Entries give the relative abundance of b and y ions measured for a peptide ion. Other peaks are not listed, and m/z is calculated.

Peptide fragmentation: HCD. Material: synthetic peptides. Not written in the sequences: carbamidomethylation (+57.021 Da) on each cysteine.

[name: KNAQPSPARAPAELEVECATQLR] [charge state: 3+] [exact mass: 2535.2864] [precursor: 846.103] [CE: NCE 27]
Peak & m/z & Relative intensity & label \\
1 & 1048.034 & 100 & y19^2 \\
2 & 1147.582 & 18 & y21^2 \\
3 & 1204.603 & 18 & y22^2 \\
4 & 780.910 & 9 & b15^2 \\
5 & 877.420 & 9 & y7 \\
$$$$

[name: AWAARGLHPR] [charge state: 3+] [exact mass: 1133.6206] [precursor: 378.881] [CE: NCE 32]
Peak & m/z & Relative intensity & label \\
1 & 439.259 & 100 & y8^2 \\
2 & 532.299 & 25 & y9^2 \\
3 & 272.172 & 14 & y2 \\
4 & 175.119 & 9 & y1 \\
5 & 403.741 & 9 & y7^2 \\
6 & 579.336 & 9 & y5 \\
7 & 258.124 & 6 & b2 \\
8 & 409.231 & 6 & y3 \\
9 & 368.222 & 1 & y6^2 \\
10 & 522.315 & 1 & y4 \\
$$$$

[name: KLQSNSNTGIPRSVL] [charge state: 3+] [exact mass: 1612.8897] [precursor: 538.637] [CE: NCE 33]
Peak & m/z & Relative intensity & label \\
1 & 571.356 & 100 & y5 \\
2 & 741.462 & 15 & y7 \\
3 & 132.102 & 14 & y1 \\
4 & 286.182 & 14 & y5^2 \\
5 & 930.464 & 9 & b9 \\
6 & 437.225 & 6 & b8^2 \\
7 & 370.245 & 5 & b3 \\
8 & 772.395 & 5 & b7 \\
9 & 658.352 & 4 & b6 \\
10 & 684.440 & 4 & y6 \\
11 & 842.509 & 4 & y8 \\
12 & 242.186 & 3 & b2 \\
13 & 457.277 & 1 & b4 \\
14 & 474.303 & 1 & y4 \\
15 & 692.371 & 1 & b13^2 \\
$$$$